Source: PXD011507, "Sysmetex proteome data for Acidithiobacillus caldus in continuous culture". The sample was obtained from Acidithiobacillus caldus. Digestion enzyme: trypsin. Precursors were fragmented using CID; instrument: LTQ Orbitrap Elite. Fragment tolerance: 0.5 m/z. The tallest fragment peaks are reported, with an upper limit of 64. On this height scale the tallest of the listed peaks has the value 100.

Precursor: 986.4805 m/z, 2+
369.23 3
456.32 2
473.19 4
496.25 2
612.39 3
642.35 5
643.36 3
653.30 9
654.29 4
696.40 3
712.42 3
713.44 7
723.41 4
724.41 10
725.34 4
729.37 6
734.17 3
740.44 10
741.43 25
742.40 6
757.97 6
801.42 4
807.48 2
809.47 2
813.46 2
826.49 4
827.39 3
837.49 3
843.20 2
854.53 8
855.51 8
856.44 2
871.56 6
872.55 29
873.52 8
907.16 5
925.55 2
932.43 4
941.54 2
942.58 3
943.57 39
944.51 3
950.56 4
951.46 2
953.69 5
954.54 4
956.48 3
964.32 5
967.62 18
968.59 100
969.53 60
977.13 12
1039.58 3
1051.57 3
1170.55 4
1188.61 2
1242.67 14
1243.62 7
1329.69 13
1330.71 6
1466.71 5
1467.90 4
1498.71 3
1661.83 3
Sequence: SAGAAFHSPNVMGTGIYYK selected as M+1 - 90%
Modified residues: none
Theoretical neutral mass: 1969.9356 Da
Intensity explained: 21%
Bonds covered: 11 of 18
Precursor neutral mass: 1970.946 Da (M+1 peak)
Fragment annotation: 473.19: y3+, 801.42: y7+, 932.43: y8+, 1242.67: y11+, 1329.69: y12+, 1466.71: y13+, 807.48: y14++, 907.16: y17++, 942.58: y18++, 642.35: b7+, 729.37: b8+, 826.49: b9+, 1039.58: b11+, 1170.55: b12+, 1498.71: b16+, 1661.83: b17+, 456.32: y3-NH3+, 977.13: prec-H2O++, 1243.62: y11+ isotope, 1330.71: y12+ isotope, 1467.90: y13+ isotope